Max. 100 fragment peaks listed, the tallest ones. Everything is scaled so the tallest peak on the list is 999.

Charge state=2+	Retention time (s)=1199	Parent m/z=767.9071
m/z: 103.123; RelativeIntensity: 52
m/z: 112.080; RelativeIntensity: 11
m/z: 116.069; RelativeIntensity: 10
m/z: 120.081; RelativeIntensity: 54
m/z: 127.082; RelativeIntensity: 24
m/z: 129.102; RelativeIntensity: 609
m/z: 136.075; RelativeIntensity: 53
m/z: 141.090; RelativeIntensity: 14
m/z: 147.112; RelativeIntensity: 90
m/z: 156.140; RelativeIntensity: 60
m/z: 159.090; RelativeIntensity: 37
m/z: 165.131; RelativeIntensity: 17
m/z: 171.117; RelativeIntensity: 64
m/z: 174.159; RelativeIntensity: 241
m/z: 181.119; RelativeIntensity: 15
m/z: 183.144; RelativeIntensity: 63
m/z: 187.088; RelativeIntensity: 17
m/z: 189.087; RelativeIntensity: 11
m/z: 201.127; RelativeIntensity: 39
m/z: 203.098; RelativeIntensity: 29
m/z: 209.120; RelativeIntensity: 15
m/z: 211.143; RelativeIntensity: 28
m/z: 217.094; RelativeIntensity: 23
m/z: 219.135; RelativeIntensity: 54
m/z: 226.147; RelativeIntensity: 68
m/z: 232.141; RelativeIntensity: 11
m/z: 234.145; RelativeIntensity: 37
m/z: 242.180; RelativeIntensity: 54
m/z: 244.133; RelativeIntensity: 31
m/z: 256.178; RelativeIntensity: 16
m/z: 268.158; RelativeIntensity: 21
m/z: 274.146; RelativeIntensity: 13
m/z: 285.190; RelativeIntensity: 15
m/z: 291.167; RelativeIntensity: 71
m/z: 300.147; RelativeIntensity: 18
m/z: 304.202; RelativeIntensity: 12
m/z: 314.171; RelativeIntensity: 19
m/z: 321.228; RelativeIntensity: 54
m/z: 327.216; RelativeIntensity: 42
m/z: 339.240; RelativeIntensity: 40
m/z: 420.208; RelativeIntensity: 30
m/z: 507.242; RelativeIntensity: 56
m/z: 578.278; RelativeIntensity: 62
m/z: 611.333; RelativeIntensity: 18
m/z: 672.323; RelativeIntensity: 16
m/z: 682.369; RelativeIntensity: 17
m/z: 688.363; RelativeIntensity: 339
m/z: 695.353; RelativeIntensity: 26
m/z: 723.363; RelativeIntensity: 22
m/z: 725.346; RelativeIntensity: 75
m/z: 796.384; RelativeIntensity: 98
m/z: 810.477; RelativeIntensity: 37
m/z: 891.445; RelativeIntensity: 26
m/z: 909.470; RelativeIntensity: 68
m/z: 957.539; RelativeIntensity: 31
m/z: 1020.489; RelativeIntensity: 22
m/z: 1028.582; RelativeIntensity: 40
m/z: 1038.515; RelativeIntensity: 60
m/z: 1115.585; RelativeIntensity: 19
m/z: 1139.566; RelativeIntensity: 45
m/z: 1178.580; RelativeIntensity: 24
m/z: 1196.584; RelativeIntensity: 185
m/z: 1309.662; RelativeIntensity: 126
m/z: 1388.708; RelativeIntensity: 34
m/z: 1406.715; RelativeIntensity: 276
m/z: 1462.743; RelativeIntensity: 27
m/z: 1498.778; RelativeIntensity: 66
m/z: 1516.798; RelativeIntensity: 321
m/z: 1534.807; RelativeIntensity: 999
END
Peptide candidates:
* KPLGTELAFASEGSK (99%)
Formula: C68H111N17O23; Calculated monoisotopic mass: 1533.8039 Da; Precursor error: -2.8 ppm; Share of listed intensity explained: 61%; Cleavages seen: 14 of 14; Stretches of unproven order: none
Peak labels: [(147.112, "y1"), (234.145, "y2"), (291.167, "y3"), (420.208, "y4"), (507.242, "y5"), (578.278, "y6"), (725.346, "y7"), (796.384, "y8"), (909.470, "y9"), (1038.515, "y10"), (1139.566, "y11"), (1196.584, "y12"), (1309.662, "y13"), (1406.715, "y14"), (339.240, "b3"), (810.477, "b8"), (957.539, "b9"), (1028.582, "b10"), (1388.708, "b14"), (129.102, "y1-H2O"), (1020.489, "y10-H2O"), (1178.580, "y12-H2O"), (695.353, "y14-NH3²⁺"), (321.228, "b3-H2O"), (1534.807, "parent"), (314.171, "internal ELA"), (120.081, "Imm-F")]

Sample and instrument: Proteolytic enzyme: trypsin.